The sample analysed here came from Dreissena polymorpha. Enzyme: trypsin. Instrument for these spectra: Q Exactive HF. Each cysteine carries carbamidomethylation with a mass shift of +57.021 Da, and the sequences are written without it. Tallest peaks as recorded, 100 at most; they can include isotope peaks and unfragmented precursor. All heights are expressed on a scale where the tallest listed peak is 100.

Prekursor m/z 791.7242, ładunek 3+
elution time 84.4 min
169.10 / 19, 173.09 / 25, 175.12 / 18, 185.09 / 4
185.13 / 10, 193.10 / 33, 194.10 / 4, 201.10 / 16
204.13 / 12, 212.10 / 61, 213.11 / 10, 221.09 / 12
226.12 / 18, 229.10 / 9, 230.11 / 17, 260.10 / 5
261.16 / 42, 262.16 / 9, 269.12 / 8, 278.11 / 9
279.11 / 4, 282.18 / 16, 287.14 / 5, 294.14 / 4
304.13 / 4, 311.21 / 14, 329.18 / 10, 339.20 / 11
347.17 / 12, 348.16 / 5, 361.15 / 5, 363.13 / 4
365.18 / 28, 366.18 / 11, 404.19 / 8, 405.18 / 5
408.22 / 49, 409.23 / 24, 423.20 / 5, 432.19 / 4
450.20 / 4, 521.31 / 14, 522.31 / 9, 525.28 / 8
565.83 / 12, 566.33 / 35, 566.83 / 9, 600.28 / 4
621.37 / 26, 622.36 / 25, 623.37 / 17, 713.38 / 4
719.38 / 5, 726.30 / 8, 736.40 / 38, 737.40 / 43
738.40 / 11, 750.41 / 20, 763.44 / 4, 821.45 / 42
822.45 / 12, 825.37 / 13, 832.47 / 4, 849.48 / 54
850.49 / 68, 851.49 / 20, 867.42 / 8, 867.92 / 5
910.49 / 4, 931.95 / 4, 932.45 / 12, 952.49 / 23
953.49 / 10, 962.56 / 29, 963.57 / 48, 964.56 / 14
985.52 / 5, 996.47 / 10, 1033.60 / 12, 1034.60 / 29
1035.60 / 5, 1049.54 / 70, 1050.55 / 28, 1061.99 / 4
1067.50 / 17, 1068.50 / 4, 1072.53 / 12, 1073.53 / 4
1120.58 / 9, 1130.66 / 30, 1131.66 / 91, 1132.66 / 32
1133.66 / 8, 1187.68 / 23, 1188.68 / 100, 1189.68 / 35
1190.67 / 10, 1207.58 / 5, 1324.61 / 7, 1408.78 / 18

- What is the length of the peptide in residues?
  Residues: 21.

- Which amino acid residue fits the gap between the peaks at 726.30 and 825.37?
  The spacing of 99.07 matches valine (V), whose residue mass is 99.07.

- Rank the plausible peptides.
    TSDN[Deamidated]GIHVLEWAPMAEGIYLR (prob. 90%)

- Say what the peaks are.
  y1 175.12; y9²⁺ 525.28; y5 621.37; b7 726.30; y6 750.41; y7 821.45; y7+i 822.45; b8 825.37; y8 952.49; y8+i 953.49; y9 1049.54; y9+i 1050.55; b10 1067.50; b10+i 1068.50; y10 1120.58; b12 1324.61